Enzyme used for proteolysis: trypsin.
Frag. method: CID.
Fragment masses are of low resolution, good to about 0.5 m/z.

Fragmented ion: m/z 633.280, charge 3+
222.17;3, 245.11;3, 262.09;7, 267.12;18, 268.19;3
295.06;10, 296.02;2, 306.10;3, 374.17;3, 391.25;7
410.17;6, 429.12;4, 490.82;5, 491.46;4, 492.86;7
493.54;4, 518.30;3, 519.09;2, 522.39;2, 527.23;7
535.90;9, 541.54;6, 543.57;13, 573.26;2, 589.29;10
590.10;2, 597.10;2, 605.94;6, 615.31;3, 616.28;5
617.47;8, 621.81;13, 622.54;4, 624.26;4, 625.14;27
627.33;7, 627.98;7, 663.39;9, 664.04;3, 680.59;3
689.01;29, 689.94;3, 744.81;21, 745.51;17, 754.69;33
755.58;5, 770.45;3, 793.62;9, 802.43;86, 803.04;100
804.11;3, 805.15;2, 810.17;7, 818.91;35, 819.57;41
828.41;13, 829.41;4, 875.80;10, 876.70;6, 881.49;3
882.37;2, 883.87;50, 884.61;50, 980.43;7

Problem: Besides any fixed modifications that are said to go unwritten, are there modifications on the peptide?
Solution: No, none to report.

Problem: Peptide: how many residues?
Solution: Length: 16 residues.

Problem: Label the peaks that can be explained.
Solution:
- 770.45: y7
- 980.43: y9
- 490.82: y9 2+
- 605.94: y11 2+
- 663.39: y12 2+
- 744.81: y13 2+
- 802.43: y14 2+
- 883.87: y15 2+
- 295.06: b2
- 410.17: b3
- 573.26: b4
- 621.81: b10 2+
- 819.57: b14 2+
- 793.62: y14-H2O 2+
- 267.12: a2

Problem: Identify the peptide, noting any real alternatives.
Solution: MYDYDETPINDGHSLK (confidence 0.99)

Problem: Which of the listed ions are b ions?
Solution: b2, b3, b4, b10 and b14.

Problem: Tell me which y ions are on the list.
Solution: y7, y9, y11, y12, y13, y14 and y15.